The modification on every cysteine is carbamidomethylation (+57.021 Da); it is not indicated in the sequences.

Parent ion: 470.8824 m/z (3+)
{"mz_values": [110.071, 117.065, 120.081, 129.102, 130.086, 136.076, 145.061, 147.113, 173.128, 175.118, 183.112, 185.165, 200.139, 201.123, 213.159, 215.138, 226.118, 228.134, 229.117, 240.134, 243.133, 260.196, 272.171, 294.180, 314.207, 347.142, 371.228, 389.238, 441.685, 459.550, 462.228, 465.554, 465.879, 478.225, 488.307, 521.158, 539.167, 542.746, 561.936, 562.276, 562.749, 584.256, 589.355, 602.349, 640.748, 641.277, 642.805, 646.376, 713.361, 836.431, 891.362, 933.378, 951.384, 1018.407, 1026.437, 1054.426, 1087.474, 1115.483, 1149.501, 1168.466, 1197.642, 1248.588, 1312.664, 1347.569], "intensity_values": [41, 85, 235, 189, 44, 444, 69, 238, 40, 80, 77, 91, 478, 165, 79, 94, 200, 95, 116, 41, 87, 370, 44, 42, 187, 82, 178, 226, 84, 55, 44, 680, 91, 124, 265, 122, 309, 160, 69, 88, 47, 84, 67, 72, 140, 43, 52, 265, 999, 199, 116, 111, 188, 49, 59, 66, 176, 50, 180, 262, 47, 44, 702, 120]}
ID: GSVLEPEGTVEIK with an iron(III) ion in place of three protons (+52.911 Da) (unlocalised) [0.90]
Protein: Acetyl-CoA carboxylase 1 (Acaca, Q5SWU9); Protein's organism: Mus musculus; Neutral mass: 1409.625 Da
Ions assigned:
260.20  y2
539.17  b5
488.31  y4
646.38  y6
147.11  y1
389.24  y3
226.12  b3-H2O
129.10  y1-H2O
1149.50  y10-H2O
371.23  y3-H2O
521.16  b5-H2O
117.07  a2
584.26  y10^2+
145.06  b2
589.36  y5
1054.43  y9
130.09  y1-NH3

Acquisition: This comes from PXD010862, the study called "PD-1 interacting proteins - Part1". Sample organism: Mus musculus. Sample details: material: CD4+ effector T cells; extract: Strep-Tactin affinity purification of PD-1 complexes. Cleavage enzyme: trypsin. Instrument for these spectra: Orbitrap Fusion Lumos. Where isotope peaks gave a fragment's charge, it was converted to its singly charged m/z.